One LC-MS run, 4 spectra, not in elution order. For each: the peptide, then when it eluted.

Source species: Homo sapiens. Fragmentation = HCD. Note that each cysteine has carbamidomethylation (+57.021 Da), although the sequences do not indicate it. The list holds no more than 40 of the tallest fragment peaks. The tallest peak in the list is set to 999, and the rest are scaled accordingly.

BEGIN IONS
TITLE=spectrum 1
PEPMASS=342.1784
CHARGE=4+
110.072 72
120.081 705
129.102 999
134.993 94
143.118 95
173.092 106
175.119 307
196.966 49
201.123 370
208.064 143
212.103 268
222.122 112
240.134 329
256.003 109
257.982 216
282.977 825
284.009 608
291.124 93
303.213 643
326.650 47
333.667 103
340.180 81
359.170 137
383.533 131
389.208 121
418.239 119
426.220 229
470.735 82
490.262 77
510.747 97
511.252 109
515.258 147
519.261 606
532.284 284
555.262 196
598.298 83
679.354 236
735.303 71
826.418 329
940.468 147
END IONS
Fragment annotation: 175.119 (y1+), 303.213 (y2+), 418.239 (y3+), 532.284 (y4+), 679.354 (y5+), 340.180 (y5++), 826.418 (y6+), 940.468 (y7+), 470.735 (y7++), 519.261 (y8++), 389.208 (y9+++), 515.258 (y4-NH3+), 510.747 (y8-NH3++), 173.092 (a2+), 212.103 (PN internal), 359.170 (PNF internal), 120.081 (imm(F)), 511.252 (y8-NH3++ iso1)
Peptide candidates:
* AEKPNFFNDKR (0.99)
Recorded at 28.7 min

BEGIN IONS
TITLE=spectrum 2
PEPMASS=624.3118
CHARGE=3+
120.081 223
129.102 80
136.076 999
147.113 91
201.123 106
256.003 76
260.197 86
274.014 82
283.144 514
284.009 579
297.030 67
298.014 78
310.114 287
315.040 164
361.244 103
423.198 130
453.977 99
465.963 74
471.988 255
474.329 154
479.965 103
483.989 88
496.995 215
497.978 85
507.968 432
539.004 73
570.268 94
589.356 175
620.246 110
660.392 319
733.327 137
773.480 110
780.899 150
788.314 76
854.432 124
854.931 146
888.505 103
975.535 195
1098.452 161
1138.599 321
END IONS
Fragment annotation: 147.113 (y1+), 260.197 (y2+), 361.244 (y3+), 474.329 (y4+), 589.356 (y5+), 660.392 (y6+), 773.480 (y7+), 888.505 (y8+), 975.535 (y9+), 1138.599 (y10+), 780.899 (y14++), 854.432 (y15++), 620.246 (b5+), 733.327 (b6+), 1098.452 (b9+), 129.102 (y1-H2O+), 283.144 (a2+), 310.114 (GDH internal), 423.198 (GDHI internal), 120.081 (imm(F)), 136.076 (imm(Y)), 854.931 (y15++ iso1)
Peptide candidates:
* YFGDHIYSDLADLTLK (0.99)
Recorded at 51.2 min

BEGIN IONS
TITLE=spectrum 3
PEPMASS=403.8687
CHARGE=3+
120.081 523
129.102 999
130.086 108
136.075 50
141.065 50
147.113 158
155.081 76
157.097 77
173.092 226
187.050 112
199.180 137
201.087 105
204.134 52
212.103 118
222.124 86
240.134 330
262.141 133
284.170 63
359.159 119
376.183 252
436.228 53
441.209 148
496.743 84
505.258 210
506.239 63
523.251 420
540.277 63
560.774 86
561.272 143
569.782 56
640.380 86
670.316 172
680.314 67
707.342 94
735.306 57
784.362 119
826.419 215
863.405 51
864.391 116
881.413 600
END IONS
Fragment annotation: 147.113 (y1+), 262.141 (y2+), 376.183 (y3+), 523.251 (y4+), 670.316 (y5+), 784.362 (y6+), 881.413 (y7+), 441.209 (y7++), 505.258 (y8++), 569.782 (y9++), 201.087 (b2+), 540.277 (b5+), 129.102 (y1-H2O+), 130.086 (y1-NH3+), 359.159 (y3-NH3+), 863.405 (y7-H2O+), 864.391 (y7-NH3+), 496.743 (y8-NH3++), 560.774 (y9-H2O++), 173.092 (a2+), 212.103 (PN internal), 506.239 (PNFF internal), 735.306 (PNFFND internal), 120.081 (imm(F))
Peptide candidates:
* AEKPNFFNDK (0.99)
Recorded at 31.4 min

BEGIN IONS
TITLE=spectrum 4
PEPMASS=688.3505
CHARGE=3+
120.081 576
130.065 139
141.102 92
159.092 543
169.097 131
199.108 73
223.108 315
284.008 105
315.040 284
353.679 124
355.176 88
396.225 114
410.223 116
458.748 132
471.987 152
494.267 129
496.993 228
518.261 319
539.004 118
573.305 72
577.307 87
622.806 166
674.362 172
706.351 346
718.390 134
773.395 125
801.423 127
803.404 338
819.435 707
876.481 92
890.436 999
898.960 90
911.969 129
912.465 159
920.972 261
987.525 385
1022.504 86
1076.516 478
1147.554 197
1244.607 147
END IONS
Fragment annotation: 223.108 (y2+), 518.261 (y5+), 674.362 (y6+), 803.404 (y7+), 890.436 (y8+), 1076.516 (y9+), 1147.554 (y10+), 1244.607 (y11+), 622.806 (y11++), 199.108 (b2+), 577.307 (b5+), 706.351 (b6+), 353.679 (b6++), 819.435 (b7+), 410.223 (b7++), 458.748 (b8++), 987.525 (b9+), 494.267 (b9++), 773.395 (b13++), 920.972 (b16++), 801.423 (b7-H2O+), 911.969 (b16-H2O++), 912.465 (b16-NH3++), 141.102 (PA-CO internal), 169.097 (PA internal), 355.176 (PAW internal), 718.390 (PLQHEL internal), 120.081 (imm(F)), 159.092 (imm(W))
Peptide candidates:
* TPLQHELPAWSERPPTFG (0.99)
Recorded at 44.2 min